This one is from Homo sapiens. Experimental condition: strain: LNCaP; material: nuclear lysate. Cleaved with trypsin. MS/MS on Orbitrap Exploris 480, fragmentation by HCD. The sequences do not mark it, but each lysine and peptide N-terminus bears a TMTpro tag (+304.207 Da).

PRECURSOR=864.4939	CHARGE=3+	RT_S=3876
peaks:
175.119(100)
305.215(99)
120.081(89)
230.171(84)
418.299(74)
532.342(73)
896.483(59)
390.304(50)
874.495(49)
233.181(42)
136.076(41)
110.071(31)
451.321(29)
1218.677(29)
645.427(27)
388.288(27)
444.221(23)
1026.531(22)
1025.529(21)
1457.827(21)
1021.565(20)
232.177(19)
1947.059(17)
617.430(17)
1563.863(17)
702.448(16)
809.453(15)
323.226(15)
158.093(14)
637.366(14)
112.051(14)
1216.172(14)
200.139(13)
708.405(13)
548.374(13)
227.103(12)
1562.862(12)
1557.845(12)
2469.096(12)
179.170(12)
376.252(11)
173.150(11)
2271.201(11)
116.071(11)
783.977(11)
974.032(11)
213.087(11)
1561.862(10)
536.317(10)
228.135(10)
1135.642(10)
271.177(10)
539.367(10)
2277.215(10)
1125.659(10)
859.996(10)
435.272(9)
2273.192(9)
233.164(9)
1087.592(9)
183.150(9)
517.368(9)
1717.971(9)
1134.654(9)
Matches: {"LNLGGDFIKESTATTFLR": 0.99}
Modifications: only the fixed ones | Chemical formula: C105[13C]14H193N25[15N]4O34 | Error: -0.7 ppm | Backbone bonds with an ion: 15 of 17 | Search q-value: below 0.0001 | Protein match: Protein YIPF4 (YIPF4, Q9BSR8) | Observed mass: 2590.460 Da
Fragment assignments: 120.081 Imm-F | 158.093 y1-NH3+ | 175.119 y1+ | 200.139 int NL-CO | 228.135 int NL | 271.177 y2-NH3+ | 305.215 whole tag | 390.304 a1+ | 418.299 b1+ | 435.272 y3+ | 532.342 b2+ | 536.317 y4+ | 617.430 a3+ | 637.366 y5+ | 645.427 b3+ | 702.448 b4+ | 708.405 y6+ | 783.977 b9++ | 809.453 y7+ | 874.495 b6+ | 896.483 y8+ | 974.032 y15++ | 1021.565 b7+ | 1025.529 y9+ | 1026.531 y9+ 13C | 1087.592 y17++ | 1134.654 b8+ | 1457.827 y10+ | 1717.971 y12+ | 1947.059 y15+